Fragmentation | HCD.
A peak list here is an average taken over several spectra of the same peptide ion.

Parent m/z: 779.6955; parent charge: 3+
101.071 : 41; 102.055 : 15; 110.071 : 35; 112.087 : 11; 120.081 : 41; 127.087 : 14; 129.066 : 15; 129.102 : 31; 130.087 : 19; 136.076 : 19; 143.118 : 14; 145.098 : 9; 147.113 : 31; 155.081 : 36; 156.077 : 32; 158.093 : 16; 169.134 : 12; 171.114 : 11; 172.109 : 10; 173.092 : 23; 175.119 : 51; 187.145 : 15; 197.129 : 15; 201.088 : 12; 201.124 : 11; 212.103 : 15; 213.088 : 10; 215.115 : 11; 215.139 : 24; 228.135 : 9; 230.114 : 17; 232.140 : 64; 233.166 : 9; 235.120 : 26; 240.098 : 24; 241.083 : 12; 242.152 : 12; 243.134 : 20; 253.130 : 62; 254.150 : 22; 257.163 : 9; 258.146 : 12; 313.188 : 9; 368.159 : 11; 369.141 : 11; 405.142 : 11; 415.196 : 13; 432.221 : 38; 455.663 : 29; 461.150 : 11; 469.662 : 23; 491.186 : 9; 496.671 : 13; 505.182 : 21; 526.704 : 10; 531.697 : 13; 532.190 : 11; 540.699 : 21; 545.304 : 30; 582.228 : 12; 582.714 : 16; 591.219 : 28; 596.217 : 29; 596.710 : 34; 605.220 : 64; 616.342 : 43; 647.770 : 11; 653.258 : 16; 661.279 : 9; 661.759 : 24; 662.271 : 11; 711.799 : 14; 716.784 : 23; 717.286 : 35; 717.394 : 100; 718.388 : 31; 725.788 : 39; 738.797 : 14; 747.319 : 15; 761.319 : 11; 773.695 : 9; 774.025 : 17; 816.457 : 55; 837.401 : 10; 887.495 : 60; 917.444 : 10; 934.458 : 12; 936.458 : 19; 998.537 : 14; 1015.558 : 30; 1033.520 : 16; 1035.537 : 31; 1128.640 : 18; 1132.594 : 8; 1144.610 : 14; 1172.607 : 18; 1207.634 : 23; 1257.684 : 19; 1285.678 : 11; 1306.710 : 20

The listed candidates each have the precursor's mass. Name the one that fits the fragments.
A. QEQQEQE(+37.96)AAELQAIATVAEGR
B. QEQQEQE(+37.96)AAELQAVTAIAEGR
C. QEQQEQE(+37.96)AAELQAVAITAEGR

QEQQEQE(+37.96)AAELQAVTAIAEGR (B).

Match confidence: confident, 99%
Ion assignments:
101.07  a(1)
102.06  imm E
112.09  imm R-NH3
158.09  y(1)-NH3
175.12  y(1)
215.12  y(2)-NH3
230.11  a(2)
232.14  y(2)
240.10  b(2)-H2O
241.08  b(2)-NH3
313.19  int LQA
368.16  b(3)-H2O
369.14  b(3)-NH3
415.20  y(4)-NH3
432.22  y(4)
545.30  y(5)
616.34  y(6)
717.39  y(7)
718.39  y(7) iso1
773.70  prec-H2O^3+
774.03  prec-NH3^3+
816.46  y(8)
887.50  y(9)
998.54  y(10)-NH3
1015.56  y(10)
1128.64  y(11)
1257.68  y(12)